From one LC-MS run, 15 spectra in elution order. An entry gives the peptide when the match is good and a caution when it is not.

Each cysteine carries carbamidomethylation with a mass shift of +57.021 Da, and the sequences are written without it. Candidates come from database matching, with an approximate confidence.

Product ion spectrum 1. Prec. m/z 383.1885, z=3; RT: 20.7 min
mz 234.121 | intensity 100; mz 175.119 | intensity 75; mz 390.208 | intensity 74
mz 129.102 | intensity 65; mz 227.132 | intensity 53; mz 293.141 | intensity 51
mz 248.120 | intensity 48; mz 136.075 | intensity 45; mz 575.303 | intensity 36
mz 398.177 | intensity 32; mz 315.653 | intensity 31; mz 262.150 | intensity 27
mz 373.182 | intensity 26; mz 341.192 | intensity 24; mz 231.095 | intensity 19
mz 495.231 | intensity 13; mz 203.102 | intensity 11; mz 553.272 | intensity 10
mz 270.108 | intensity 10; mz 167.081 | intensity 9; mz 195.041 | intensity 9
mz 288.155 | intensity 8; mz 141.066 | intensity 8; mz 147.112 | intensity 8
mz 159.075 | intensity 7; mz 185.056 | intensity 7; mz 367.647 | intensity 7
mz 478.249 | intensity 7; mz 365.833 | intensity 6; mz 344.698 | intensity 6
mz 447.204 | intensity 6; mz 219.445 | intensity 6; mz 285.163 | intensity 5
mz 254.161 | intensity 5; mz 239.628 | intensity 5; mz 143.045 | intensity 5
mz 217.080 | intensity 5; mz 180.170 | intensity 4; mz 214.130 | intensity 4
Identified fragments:
ion	m/z
y(1)	147.112
y(3)	341.192
y(4)	478.249
y(4)(2+)	239.628
y(5)	575.303
y(5)(2+)	288.155
y(6)(2+)	344.698
y(1)-H2O	129.102
Ranking: {"DNTELPHHGK": "70%"}

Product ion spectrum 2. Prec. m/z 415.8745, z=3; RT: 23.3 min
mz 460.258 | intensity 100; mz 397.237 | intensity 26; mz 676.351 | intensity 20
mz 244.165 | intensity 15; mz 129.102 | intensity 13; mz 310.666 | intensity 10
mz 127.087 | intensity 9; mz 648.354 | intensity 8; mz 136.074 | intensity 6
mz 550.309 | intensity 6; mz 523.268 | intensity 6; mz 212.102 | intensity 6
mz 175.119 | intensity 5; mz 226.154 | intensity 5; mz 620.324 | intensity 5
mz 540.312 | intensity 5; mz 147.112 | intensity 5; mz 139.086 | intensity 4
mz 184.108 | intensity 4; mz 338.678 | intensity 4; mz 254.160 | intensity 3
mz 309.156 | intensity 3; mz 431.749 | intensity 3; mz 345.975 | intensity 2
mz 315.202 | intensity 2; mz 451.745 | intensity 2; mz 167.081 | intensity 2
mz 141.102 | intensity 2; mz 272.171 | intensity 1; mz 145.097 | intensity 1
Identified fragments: nothing assigned
Ranking: no reliable match

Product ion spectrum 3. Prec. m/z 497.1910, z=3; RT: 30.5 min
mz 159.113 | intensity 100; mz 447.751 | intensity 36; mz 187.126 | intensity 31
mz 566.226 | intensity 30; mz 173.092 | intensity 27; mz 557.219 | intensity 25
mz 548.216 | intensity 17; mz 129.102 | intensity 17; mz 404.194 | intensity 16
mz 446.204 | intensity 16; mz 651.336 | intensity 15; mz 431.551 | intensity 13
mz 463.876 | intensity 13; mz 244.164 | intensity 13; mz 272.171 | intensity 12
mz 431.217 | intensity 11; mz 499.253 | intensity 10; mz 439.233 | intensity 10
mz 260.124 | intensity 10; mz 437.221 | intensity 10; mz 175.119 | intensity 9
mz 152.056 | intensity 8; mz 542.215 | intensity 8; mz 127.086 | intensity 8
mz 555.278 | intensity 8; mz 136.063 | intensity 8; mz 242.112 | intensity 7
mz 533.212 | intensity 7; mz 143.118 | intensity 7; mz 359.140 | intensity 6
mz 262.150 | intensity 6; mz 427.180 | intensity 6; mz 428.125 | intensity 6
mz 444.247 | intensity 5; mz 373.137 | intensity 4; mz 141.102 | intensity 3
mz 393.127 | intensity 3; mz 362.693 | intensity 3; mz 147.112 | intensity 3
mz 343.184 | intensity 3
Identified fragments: nothing assigned
Ranking: unknown

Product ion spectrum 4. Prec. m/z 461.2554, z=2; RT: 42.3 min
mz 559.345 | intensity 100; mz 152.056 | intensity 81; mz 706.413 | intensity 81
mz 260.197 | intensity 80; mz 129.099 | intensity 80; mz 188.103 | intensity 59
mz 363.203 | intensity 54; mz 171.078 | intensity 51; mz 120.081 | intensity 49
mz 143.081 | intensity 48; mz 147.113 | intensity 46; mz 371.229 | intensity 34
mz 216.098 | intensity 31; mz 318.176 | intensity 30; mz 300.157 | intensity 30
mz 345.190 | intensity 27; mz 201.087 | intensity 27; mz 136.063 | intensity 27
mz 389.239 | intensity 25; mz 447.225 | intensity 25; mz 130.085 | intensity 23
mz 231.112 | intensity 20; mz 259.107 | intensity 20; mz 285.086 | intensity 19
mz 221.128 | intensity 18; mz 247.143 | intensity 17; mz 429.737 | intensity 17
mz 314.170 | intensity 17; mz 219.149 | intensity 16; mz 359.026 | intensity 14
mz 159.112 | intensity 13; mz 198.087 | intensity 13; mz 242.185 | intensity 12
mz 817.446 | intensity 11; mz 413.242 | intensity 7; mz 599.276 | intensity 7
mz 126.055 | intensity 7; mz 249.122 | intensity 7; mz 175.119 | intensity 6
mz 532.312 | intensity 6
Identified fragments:
ion	m/z
y(1)	147.113
y(2)	260.197
y(3)	389.239
y(6)	706.413
b(3)	216.098
y(1)-NH3	130.085
y(2)-H2O	242.185
y(3)-H2O	371.229
b(3)-H2O	198.087
a(3)	188.103
int(GLFE)	447.225
imm(F)	120.081
Ranking: {"GGTGLFELK": "75%"}

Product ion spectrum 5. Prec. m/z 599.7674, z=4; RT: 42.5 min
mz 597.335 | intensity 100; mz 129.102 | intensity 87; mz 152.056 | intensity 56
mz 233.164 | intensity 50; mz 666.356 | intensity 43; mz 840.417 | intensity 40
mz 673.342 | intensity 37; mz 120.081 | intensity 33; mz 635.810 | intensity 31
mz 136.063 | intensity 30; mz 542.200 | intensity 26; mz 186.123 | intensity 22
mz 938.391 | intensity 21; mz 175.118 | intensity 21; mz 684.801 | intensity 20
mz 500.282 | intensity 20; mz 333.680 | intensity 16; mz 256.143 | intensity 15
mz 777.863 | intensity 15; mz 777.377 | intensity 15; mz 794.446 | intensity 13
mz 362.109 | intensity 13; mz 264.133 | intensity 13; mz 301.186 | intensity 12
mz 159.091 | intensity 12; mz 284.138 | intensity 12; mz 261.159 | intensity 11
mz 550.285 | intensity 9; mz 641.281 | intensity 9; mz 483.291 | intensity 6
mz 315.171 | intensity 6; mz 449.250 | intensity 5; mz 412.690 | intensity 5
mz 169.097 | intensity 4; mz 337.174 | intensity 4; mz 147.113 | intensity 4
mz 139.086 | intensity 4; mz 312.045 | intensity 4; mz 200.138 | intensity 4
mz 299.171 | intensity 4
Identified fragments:
ion	m/z
y(1)	175.118
y(4)	500.282
y(5)	597.335
y(5)(2+)	299.171
y(11)(2+)	641.281
y(12)(2+)	684.801
b(2)	186.123
y(6)-H3PO4	666.356
y(6)-H3PO4(2+)	333.680
y(7)-H3PO4	794.446
y(12)-H3PO4(2+)	635.810
y(14)-H3PO4(2+)	777.377
b(2)-NH3	169.097
b(5)-H3PO4	449.250
b(8)-H2O(2+)	412.690
int(PPS(ph))	362.109
imm(W)	159.091
Ranking: {"GKPPS(ph)PTPWSGSNMKS(ph)PPVER": "70%", "GKPPSPT(ph)PWSGSNMKS(ph)PPVER": "25%"}
These differ only in where the modification sits.
Source protein: Centrosomal protein CCDC61 (CCDC61, Q9Y6R9)

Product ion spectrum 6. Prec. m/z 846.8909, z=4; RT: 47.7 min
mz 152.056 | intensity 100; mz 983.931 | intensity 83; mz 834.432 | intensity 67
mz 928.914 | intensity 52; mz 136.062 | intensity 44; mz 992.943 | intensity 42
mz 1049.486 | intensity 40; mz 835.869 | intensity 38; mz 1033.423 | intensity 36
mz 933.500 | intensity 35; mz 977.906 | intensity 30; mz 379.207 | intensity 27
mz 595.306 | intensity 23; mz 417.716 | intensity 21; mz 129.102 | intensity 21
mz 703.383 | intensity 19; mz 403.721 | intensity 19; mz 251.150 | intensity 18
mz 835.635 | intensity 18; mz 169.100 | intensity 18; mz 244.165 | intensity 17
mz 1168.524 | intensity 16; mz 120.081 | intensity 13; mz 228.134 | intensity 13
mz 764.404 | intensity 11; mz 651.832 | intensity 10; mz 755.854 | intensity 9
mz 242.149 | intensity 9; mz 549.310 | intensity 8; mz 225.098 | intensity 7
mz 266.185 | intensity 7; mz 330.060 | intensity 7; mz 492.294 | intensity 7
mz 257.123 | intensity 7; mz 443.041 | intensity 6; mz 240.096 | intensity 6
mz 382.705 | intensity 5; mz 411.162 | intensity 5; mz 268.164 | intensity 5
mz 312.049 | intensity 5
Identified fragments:
ion	m/z
y(2)	244.165
y(3)	411.162
y(16)(2+)	977.906
b(2)	251.150
b(3)	379.207
b(4)	492.294
b(5)	549.310
b(7)	703.383
b(8)	834.432
b(8)(2+)	417.716
b(9)	933.500
b(11)(2+)	595.306
y(1)-H2O	129.102
y(13)-H3PO4(2+)	755.854
y(14)-H3PO4(2+)	835.869
y(16)-H3PO4(2+)	928.914
y(17)-H3PO4(2+)	992.943
y(17)-NH3(2+)	1033.423
y(18)-H3PO4(2+)	1049.486
int(VQ)	228.134
int(QI)	242.149
int(QQ)	257.123
int(IGP)	268.164
Ranking: {"IHQIGPGMVQQIQSVCMECQGHGERIS(ph)PK": "99%"}
Modified residues: phosphorylation on S27
Bond coverage: 11 of 28
Source protein: DnaJ homolog subfamily A member 1 (DNAJA1, P31689)

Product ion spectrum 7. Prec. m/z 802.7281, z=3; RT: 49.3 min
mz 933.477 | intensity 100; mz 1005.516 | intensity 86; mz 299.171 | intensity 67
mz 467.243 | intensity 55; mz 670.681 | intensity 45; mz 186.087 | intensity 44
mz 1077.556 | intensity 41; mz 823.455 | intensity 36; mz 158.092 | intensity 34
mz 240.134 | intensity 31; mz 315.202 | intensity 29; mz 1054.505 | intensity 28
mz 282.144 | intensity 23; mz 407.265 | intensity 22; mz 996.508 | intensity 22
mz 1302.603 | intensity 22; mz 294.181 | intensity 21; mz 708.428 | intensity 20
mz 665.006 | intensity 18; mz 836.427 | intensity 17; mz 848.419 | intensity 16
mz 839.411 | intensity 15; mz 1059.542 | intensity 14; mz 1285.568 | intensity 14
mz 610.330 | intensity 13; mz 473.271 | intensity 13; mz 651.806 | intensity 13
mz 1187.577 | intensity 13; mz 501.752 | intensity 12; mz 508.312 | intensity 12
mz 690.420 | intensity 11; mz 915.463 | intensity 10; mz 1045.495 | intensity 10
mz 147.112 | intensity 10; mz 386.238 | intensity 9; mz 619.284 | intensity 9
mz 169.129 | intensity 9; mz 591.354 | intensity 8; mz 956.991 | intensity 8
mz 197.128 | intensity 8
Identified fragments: nothing assigned
Ranking: not identified

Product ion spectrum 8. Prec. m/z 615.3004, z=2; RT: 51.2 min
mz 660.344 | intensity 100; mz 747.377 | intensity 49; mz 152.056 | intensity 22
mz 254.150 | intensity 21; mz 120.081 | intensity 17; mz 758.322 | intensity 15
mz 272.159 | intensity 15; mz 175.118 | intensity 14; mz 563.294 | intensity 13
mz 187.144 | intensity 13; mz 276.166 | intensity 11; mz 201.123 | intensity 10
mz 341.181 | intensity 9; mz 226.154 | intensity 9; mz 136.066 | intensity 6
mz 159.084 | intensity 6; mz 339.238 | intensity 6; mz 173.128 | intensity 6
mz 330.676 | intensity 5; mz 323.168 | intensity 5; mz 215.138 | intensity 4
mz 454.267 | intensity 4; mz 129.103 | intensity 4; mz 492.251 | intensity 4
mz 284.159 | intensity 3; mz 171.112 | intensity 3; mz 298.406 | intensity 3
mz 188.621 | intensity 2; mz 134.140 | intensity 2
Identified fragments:
ion	m/z
y(1)	175.118
y(2)	276.166
y(6)	758.322
b(2)	171.112
b(3)	272.159
y(4)-H3PO4	492.251
y(5)-H3PO4	563.294
y(6)-H3PO4	660.344
y(6)-H3PO4(2+)	330.676
y(7)-H3PO4	747.377
b(3)-H2O	254.150
b(5)-H2O	454.267
int(LS-CO)	173.128
int(TL-CO)	187.144
int(LS)	201.123
int(TL)	215.138
imm(F)	120.081
Ranking: {"LGTLSPAFS(ph)TR": "90%", "LGTLSPAFST(ph)R": "5%"}
These differ only in where the modification sits.
Modified residues: phosphorylation on S9
Bond coverage: 5 of 10
Source protein: Staphylococcal nuclease domain-containing protein 1 (SND1, Q7KZF4)

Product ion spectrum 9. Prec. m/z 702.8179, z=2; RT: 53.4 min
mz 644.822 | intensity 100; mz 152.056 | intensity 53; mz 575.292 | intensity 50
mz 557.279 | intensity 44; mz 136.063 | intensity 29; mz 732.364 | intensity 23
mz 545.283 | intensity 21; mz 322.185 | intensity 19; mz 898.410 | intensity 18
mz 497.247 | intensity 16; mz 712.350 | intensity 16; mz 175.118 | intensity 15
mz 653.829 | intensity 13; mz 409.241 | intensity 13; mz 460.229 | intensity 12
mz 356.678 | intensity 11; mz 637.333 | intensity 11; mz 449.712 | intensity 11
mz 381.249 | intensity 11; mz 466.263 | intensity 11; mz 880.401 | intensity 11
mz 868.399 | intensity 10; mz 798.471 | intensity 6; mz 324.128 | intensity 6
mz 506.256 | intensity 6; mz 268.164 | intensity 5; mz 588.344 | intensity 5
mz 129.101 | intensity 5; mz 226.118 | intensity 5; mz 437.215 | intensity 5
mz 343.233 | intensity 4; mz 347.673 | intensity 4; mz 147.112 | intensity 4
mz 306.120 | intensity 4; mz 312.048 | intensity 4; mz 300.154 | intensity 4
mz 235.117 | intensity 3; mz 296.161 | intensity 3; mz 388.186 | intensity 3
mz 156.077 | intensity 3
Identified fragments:
ion	m/z
y(1)	175.118
y(2)	322.185
b(3)	296.161
b(4)	409.241
b(5)	466.263
b(7)	732.364
y(5)-H3PO4	575.292
y(6)-H3PO4	712.350
y(6)-H3PO4(2+)	356.678
y(8)-H3PO4	898.410
y(8)-H3PO4(2+)	449.712
y(9)-H3PO4(2+)	506.256
a(3)	268.164
a(4)	381.249
p-H3PO4(2+)	653.829
int(LGE)	300.154
int(GEH-H2O)	306.120
int(GEH)	324.128
int(LGEH)	437.215
Ranking: {"(pyro)-QAILGEHPS(ph)SFR": "50%", "(pyro)-QAILGEHPSS(ph)FR": "45%"}
These differ only in where the modification sits.
Source protein: Heterogeneous nuclear ribonucleoprotein L-like (HNRNPLL, Q8WVV9)

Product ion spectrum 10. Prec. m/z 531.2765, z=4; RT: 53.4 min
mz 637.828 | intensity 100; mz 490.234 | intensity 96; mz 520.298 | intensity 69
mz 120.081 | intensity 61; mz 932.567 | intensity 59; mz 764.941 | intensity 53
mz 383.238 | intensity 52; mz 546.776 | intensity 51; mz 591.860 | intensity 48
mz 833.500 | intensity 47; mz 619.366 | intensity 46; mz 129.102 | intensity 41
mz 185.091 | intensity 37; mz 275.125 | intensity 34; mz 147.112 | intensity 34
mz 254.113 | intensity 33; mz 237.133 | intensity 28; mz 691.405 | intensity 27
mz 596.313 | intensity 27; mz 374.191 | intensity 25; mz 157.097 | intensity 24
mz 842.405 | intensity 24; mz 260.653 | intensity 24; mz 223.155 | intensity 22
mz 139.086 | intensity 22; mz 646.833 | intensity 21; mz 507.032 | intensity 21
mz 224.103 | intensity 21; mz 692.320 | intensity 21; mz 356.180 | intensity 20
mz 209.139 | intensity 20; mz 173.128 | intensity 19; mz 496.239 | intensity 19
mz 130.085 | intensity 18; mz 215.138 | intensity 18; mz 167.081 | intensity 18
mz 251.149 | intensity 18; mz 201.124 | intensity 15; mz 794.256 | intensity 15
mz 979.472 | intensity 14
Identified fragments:
ion	m/z
y(1)	147.112
y(3)	383.238
y(4)	520.298
y(4)(2+)	260.653
y(5)	619.366
y(7)	833.500
y(8)	932.567
y(10)(2+)	591.860
y(12)(2+)	691.405
y(13)(2+)	764.941
y(1)-H2O	129.102
y(1)-NH3	130.085
b(2)-H3PO4	167.081
b(3)-H3PO4	254.113
b(5)-H3PO4	496.239
b(8)-H3PO4	842.405
b(9)-H3PO4(2+)	490.234
b(10)-H3PO4(2+)	546.776
b(11)-H3PO4(2+)	596.313
b(12)-H3PO4(2+)	646.833
int(PS-CO)	157.097
int(VT-CO)	173.128
int(PS)	185.091
int(VT)	201.124
int(VH-CO)	209.139
int(TI)	215.138
int(HI-CO)	223.155
int(VH)	237.133
int(HI)	251.149
int(HH)	275.125
int(VHH)	374.191
imm(F)	120.081
Ranking: {"S(ph)PSELFAQHIVTIVHHVK": "75%", "SPS(ph)ELFAQHIVTIVHHVK": "25%"}
These differ only in where the modification sits.
Source protein: Thyroid hormone receptor-associated protein 3 (THRAP3, Q9Y2W1)

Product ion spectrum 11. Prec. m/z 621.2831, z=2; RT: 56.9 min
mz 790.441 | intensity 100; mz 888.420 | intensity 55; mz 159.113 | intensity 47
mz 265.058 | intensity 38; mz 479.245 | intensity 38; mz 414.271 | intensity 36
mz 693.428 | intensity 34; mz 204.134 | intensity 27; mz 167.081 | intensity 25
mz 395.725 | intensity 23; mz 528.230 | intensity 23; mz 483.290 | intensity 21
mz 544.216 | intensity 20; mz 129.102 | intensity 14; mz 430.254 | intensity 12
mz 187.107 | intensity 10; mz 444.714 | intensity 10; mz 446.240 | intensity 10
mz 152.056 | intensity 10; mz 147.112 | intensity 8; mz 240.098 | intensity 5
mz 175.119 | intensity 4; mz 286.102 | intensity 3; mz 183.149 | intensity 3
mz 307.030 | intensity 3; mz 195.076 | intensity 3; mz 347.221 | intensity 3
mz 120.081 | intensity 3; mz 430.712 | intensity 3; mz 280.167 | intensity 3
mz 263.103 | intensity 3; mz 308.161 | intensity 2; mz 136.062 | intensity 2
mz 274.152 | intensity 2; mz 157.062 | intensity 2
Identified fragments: nothing assigned
Ranking: unidentified

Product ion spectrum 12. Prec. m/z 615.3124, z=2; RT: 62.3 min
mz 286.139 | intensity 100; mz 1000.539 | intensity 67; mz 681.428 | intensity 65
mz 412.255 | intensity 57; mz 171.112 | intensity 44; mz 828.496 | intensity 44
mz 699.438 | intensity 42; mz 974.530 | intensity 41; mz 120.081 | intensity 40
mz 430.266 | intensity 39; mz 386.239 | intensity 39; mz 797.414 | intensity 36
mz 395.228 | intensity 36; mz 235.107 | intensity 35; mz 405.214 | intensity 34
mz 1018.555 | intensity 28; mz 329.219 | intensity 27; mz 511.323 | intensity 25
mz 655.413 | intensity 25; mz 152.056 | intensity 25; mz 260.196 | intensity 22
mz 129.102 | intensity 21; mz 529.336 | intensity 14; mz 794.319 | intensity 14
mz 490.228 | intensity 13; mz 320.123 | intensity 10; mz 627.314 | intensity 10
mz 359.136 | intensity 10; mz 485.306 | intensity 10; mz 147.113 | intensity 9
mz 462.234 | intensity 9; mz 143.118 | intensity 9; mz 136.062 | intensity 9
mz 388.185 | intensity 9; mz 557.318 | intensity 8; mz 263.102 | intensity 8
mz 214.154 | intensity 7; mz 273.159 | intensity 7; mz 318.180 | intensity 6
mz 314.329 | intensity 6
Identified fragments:
ion	m/z
y(1)	147.113
y(2)	260.196
y(5)	627.314
y(7)	797.414
b(2)	171.112
b(3)	286.139
b(5)	490.228
y(1)-H2O	129.102
y(3)-H3PO4	329.219
y(4)-H3PO4	430.266
y(5)-H3PO4	529.336
y(7)-H3PO4	699.438
y(10)-H3PO4	1018.555
a(2)	143.118
a(5)	462.234
int(DF-CO)	235.107
int(DF)	263.102
int(FGL)	318.180
int(GDF)	320.123
imm(F)	120.081
Ranking: {"IGDFGLVTS(ph)LK": "98%"}
Modified residues: phosphorylation on S9
Bond coverage: 7 of 10
Source protein: Interferon-induced, double-stranded RNA-activated protein kinase (EIF2AK2, P19525)

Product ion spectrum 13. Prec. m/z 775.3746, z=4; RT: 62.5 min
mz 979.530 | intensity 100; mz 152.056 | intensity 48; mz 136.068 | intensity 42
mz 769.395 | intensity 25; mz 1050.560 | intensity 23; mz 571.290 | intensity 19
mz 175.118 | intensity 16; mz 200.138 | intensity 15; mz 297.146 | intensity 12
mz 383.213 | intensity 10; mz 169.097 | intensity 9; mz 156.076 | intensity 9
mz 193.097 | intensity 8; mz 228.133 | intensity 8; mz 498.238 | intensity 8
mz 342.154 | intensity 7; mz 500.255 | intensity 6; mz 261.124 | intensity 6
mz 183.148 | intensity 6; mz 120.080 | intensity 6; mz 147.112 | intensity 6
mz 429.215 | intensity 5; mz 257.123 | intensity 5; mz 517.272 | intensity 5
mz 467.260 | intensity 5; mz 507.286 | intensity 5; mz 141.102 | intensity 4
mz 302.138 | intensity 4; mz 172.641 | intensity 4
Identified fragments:
ion	m/z
y(1)	175.118
y(3)	383.213
y(4)	498.238
y(7)	769.395
y(9)	979.530
y(10)	1050.560
y(15)(3+)	517.272
int(PA-CO)	141.102
int(PA)	169.097
int(QQ)	257.123
int(LM(ox))	261.124
int(PALM(ox))	429.215
int(PALM(ox)AA)	571.290
Ranking: {"S(ph)KSLS(ph)PSLLGYQQPALM(ox)AAPLSLADAHR": "20%", "SKS(ph)LS(ph)PSLLGYQQPALM(ox)AAPLSLADAHR": "15%", "SKSLS(ph)PS(ph)LLGYQQPALM(ox)AAPLSLADAHR": "15%", "SKSLS(ph)PSLLGY(ph)QQPALM(ox)AAPLSLADAHR": "10%"}
These differ only in where the modification sits.

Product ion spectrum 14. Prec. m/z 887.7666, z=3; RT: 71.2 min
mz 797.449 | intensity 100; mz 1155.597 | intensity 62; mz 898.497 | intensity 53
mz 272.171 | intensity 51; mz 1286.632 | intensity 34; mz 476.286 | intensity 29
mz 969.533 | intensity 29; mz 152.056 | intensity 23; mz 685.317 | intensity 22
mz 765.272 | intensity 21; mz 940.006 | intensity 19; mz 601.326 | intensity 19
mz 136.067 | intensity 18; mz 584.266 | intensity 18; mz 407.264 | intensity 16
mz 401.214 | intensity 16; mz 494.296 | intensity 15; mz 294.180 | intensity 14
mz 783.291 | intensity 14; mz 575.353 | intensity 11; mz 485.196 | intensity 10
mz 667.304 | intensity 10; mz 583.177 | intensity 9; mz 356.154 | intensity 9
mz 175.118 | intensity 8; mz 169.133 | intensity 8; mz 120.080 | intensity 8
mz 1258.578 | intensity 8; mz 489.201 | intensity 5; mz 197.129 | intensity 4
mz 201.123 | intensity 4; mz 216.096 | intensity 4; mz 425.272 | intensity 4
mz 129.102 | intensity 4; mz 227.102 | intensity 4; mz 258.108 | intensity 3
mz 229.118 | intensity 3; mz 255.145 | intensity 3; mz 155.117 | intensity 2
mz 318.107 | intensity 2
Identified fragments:
ion	m/z
y(1)	175.118
y(2)	272.171
y(3)	401.214
y(5)	601.326
y(7)	797.449
y(8)	898.497
y(9)	969.533
y(11)	1155.597
y(12)	1286.632
y(18)(2+)	940.006
b(2)	216.096
b(5)	583.177
b(7)	783.291
y(2)-NH3	255.145
b(4)-H3PO4	356.154
b(5)-H3PO4	485.196
b(6)-H3PO4	584.266
b(7)-H3PO4	685.317
b(7)-H2O	765.272
b(12)-H2O	1258.578
int(PV-CO)	169.133
int(PV)	197.129
int(VT)	201.123
int(EP)	227.102
int(EV)	229.118
int(GEA)	258.108
int(PPV)	294.180
int(PPVL)	407.264
int(PPVLS)	494.296
Ranking: {"TNS(ph)AEVTPPVLSVMGEATPVSIEPR": "95%"}
Modified residues: phosphorylation on S3
Bond coverage: 12 of 24
Source protein: Mitotic deacetylase-associated SANT domain protein (MIDEAS, Q6PJG2)

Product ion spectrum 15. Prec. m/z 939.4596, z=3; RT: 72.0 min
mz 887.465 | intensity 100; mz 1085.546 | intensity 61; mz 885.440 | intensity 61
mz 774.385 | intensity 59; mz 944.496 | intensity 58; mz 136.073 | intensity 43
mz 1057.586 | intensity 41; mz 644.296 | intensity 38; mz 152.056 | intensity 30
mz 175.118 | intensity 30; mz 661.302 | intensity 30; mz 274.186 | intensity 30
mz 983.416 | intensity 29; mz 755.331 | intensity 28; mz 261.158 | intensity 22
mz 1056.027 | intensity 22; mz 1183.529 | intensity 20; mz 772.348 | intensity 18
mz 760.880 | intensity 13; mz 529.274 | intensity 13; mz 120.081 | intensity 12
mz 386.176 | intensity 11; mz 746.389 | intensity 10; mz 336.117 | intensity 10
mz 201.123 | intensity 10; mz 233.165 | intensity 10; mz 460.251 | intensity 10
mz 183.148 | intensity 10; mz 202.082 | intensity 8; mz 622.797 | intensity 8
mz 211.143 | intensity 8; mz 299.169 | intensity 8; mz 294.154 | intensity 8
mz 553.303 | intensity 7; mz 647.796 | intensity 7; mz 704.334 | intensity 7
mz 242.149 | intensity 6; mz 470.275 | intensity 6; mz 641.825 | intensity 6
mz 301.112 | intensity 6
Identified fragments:
ion	m/z
y(1)	175.118
y(2)	274.186
y(4)	460.251
y(8)	983.416
y(10)	1183.529
b(3)	386.176
b(5)	661.302
b(6)	774.385
b(7)	887.465
b(8)	944.496
b(13)(2+)	760.880
y(5)-H3PO4	529.274
y(6)-H3PO4	644.296
y(7)-H3PO4	772.348
y(8)-H3PO4	885.440
y(10)-H3PO4	1085.546
b(11)-H2O(2+)	641.825
a(6)	746.389
int(LS)	201.123
int(QL)	242.149
int(GIQ)	299.169
int(QDG)	301.112
int(DGY)	336.117
imm(F)	120.081
imm(Y)	136.073
Ranking: {"RNDFQLIGIQDGYLSLLQDS(ph)GEVR": "99%"}
Modified residues: phosphorylation on S20
Bond coverage: 11 of 23
Source protein: Eukaryotic translation initiation factor 5A-1 (EIF5A, P63241)

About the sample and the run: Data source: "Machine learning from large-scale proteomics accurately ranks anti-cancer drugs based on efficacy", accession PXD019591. This sample is of Homo sapiens origin. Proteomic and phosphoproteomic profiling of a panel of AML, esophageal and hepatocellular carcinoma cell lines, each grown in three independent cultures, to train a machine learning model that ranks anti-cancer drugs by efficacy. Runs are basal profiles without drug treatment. Conditions of this sample: material: cancer cell line. Protein digestion was performed with trypsin. Acquisition was done on Q Exactive Plus.